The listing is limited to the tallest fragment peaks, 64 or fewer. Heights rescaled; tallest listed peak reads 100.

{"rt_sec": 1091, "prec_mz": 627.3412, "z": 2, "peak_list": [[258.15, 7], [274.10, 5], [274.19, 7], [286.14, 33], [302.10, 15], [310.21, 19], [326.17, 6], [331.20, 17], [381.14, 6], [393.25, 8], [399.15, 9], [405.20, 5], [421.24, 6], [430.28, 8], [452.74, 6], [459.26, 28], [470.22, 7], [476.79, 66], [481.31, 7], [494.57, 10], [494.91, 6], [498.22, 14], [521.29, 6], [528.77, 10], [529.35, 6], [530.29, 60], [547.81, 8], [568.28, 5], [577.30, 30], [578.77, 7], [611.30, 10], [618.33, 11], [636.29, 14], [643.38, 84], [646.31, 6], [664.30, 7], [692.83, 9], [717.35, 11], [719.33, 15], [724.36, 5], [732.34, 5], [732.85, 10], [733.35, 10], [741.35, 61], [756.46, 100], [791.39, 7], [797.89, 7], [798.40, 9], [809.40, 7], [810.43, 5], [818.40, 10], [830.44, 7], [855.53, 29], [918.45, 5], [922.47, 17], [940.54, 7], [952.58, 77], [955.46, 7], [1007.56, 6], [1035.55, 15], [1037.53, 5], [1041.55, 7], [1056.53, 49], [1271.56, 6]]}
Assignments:
a(3)	274.10
b(3)	302.10
int. PVI	310.21
int. EPV	326.17
y(3)	331.20
b(4)-H2O	381.14
b(4)	399.15
y(5)	459.26
a(5)	470.22
y(10)++	476.79
b(5)	498.22
y(6)	530.29
b(6)	611.30
precursor-H2O++	618.33
y(7)	643.38
y(8)	756.46
y(9)	855.53
y(10)	952.58
Peptide matches:
* GDEPVIIAGASPK	near certain, 99%
PTMs: none; Formula: C55H92N14O19; Theoretical neutral mass: 1252.6663 Da; Precursor mass error: +1.2 ppm; Bond coverage: 7 of 12; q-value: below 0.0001; Source protein: DUF2169 domain-containing protein (BHS09_35790, A0AAE6G6K7); Location: 257-269; Residues whose order the peaks leave open: G1-E3, G9-A10, S11-K13

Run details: Biological source: Myxococcus xanthus. Cells with biotin 100 µM and cephalexin 35 µg/ml for 4 h; RIPA lysis, streptavidin bead enrichment, on-bead trypsin digest, C18 desalting; nanoLC C18 40 min gradient, Orbitrap Exploris 480, data-dependent acquisition. Experimental condition: material: cells; treatment: biotin 100 µM and cephalexin 35 µg/ml; time: 4 h; medium: 1% CTT liquid medium; extract: streptavidin enrichment of biotinylated proteins, on-bead tryptic digest. The proteins had been digested by trypsin. The mass spectrometer used was Orbitrap Exploris 480, with HCD as the fragmentation method.